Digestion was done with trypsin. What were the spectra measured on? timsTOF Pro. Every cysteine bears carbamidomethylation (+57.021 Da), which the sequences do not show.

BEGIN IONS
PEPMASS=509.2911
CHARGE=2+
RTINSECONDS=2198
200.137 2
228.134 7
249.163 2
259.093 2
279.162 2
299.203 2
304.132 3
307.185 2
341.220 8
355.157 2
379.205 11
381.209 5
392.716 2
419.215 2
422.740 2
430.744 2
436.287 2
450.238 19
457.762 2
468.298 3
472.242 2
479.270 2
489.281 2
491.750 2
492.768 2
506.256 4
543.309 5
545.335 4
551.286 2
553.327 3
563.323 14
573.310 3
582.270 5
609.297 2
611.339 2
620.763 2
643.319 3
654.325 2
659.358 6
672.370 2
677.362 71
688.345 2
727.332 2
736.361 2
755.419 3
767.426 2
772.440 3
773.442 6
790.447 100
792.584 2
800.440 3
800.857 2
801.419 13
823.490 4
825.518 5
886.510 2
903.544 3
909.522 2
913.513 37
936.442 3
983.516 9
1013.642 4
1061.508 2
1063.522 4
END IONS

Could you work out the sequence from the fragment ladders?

In neutral form, the 2+ precursor at m/z 509.2911 has a mass of 1016.568 Da.

y-ion ladder, read starting at the C-terminus, from H2O plus a proton (19.018):
y? 379.205: +360.187 = an unresolved gap
y? 450.238: +71.033 = A
y? 563.323: +113.085 = L/I
y? 677.362: +114.039 = N
y? 790.447: +113.085 = L/I
y? 903.544: +113.097 = L/I
Between the last y ion and the whole peptide (MH+): 114.03 = N

Reading from the N-terminal end, the b series starts at a proton (1.007):
b2 228.134: +227.127 = a gap, perhaps A + R, or L/I + N, or Q + V
b3 341.220: +113.086 = L/I

Result: NLLNLA[360.187 Da], incomplete where a mass is shown. L = Leu or Ile.

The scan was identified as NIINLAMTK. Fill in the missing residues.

360.187 = MTK (calculated 360.183)
Total: 1016.569 Da calculated, 1016.568 Da from the precursor.

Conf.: 99%
Annotation: 379.205 y3 +MTK, 450.238 y4 +A, 563.323 y5 +L, 677.362 y6 +N, 790.447 y7 +I, 903.544 y8 +I, 228.134 b2 +NI, 341.220 b3 +I, 659.358 y6-H2O, 772.440 y7-H2O, 886.510 y8-NH3, 200.137 a2, 304.132 internal-AMT